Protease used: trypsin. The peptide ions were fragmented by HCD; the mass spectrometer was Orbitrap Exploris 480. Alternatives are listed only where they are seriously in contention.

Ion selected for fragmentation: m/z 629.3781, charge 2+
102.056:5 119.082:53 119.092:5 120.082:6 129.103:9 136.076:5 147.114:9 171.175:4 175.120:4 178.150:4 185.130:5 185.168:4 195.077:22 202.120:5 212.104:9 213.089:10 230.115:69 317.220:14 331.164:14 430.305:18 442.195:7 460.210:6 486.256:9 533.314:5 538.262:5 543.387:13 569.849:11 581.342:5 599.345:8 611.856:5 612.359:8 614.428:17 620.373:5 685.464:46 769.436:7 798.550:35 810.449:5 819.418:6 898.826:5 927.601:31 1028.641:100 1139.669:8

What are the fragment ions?
y1 +K 147.11; y3 +GI 317.22; y4 +L 430.31; y5 +I 543.39; y6 +A 614.43; y7 +A 685.46; y8 +I 798.55; y9 +E 927.60; y10 +T 1028.64; b2 +TQ 230.12; b3 +T 331.16; b4 +E 460.21; y1-H2O 129.10; y11-NH3 1139.67; y11-H2O^2 569.85; b2-H2O 212.10; b2-NH3 213.09; b4-H2O 442.20; b8-H2O 810.45; a2 202.12; prec-H2O^2 620.37; IA internal 185.13; imm E 102.06

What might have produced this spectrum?
TQTEIAAILGIK
P(correct): 0.99

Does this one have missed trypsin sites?
None.

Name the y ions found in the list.
y1, y3, y4, y5, y6, y7, y8, y9 and y10.

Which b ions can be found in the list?
b2, b3 and b4.